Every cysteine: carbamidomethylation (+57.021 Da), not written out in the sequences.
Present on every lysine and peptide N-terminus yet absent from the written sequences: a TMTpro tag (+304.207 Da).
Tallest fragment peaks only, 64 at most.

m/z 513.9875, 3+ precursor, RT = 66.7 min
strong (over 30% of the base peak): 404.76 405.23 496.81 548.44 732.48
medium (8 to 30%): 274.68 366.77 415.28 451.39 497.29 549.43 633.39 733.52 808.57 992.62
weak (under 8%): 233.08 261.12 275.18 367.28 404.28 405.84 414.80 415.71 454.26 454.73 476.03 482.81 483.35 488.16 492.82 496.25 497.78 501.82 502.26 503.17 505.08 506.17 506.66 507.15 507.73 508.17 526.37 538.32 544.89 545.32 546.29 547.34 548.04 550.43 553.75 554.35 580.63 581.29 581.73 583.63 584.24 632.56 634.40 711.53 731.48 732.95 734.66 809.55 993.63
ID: TVQVPYPK (confident)
Mods: only the fixed ones; Molecular formula: C60[13C]14H120N12[15N]4O18; Error: +5.8 ppm; Matched intensity: 68%; Bond coverage: 5 of 7
Interpreted peaks:
mz,ion
451.39,y1
548.44,y2
274.68,y2++
711.53,y3
808.57,y4
404.76,y4++
454.26,y5++
633.39,b3
732.48,b4
366.77,b4++
415.28,b5++
992.62,b6
496.81,b6++
549.43,y2 iso1
634.40,b3 iso1
809.55,y4 iso1
993.63,b6 iso1

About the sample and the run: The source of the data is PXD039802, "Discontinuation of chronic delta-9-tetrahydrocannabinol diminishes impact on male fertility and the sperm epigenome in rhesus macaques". Sample from Macaca mulatta. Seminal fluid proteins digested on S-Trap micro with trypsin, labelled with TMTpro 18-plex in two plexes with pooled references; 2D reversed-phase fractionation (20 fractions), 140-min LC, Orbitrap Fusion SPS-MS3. The sample: run type: fraction series; material: seminal fluid; mixed conditions: pre-THC, moderate THC, heavy THC and post-discontinuation samples plus pooled reference. The peptides come from proteins digested with trypsin. Tandem mass spectra were obtained on Orbitrap Fusion. Low-resolution MS/MS; allow 0.5 m/z on fragment masses.